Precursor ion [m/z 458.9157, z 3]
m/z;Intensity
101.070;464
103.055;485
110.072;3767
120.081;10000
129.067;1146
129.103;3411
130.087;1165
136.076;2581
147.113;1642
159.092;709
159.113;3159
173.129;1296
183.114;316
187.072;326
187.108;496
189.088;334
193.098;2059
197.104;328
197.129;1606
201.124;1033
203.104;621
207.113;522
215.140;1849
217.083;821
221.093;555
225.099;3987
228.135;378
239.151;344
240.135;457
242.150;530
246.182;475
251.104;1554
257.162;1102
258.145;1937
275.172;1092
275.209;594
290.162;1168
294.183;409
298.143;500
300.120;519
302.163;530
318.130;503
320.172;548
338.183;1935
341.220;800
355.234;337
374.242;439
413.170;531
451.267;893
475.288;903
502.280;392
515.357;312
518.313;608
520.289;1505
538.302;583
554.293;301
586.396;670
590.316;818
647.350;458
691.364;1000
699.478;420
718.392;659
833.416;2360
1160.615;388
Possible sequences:
1) EILSVDAEGWKK 90%
Chemical formula: C62H99N15O20 | Monoisotopic mass: 1373.7191 Da | Mass error: +4.5 ppm | Share of listed intensity explained: 18% | Backbone bonds with an ion: 6 of 11 | Measured neutral mass: 1373.725 Da | Stretches of unproven order: E1-V5, G9-W10
Annotated peaks: 147.113 is y1, 275.209 is y2, 518.313 is y4, 647.350 is y5, 718.392 is y6, 833.416 is y7, 129.103 is y1-H2O, 130.087 is y1-NH3, 215.140 is a2, 159.092 is imm W
Likely co-fragmented peptide: HSILSFTDTVQK (3+), giving 225.099 is b2, 275.172 is y2, 338.183 is b3, 374.242 is y3, 451.267 is b4, 475.288 is y4, 538.302 is b5, 590.316 is y5, 691.364 is y6

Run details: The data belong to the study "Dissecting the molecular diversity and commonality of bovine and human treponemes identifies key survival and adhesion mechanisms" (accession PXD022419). Enzymatic digestion was performed using trypsin. Mass spectrometer: Q Exactive.